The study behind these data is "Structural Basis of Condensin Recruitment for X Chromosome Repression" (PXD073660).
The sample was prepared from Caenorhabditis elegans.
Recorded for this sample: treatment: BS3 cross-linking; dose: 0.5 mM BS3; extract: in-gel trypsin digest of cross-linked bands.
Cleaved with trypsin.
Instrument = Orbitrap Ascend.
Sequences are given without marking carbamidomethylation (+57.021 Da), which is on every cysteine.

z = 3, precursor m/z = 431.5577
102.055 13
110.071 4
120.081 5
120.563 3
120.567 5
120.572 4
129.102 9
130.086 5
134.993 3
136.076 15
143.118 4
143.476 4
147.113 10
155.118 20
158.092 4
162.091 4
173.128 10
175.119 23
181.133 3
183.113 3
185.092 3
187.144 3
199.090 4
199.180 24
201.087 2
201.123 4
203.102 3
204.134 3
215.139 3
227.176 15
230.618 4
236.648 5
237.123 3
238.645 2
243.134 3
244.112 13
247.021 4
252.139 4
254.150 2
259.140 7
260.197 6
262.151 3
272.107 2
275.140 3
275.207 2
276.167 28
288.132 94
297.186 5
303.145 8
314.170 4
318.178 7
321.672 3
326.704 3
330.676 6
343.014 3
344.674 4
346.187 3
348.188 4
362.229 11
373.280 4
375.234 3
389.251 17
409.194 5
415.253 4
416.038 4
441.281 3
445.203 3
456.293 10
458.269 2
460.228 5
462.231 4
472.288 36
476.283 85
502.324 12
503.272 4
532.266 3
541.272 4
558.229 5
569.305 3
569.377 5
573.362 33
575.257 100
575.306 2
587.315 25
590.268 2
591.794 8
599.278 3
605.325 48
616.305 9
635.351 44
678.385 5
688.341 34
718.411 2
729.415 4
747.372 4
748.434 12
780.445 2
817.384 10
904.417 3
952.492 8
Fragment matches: 175.12 = y1, 276.17 = y2, 389.25 = y3, 476.28 = y4, 238.65 = y4^2, 605.33 = y5, 718.41 = y6, 346.19 = b2, 460.23 = b3, 230.62 = b3^2, 575.26 = b4, 288.13 = b4^2, 688.34 = b5, 344.67 = b5^2, 817.38 = b6, 409.19 = b6^2, 904.42 = b7, 158.09 = y1-17, 259.14 = y2-17, 458.27 = y4-18, 587.32 = y5-18, 558.23 = b4-17, 162.09 = a1, 173.13 = int SL-28, 183.11 = int SL-18, 187.14 = int LT-28, 201.12 = int SL, 215.14 = int LT, 243.13 = int LE, 102.06 = immonium E, 136.08 = immonium Y
Candidates:
1) (+26.02)-YRNDLESLTR [good]
Intensity explained: 55% | Bond coverage: 8 of 9 | Measured neutral mass: 1291.651 Da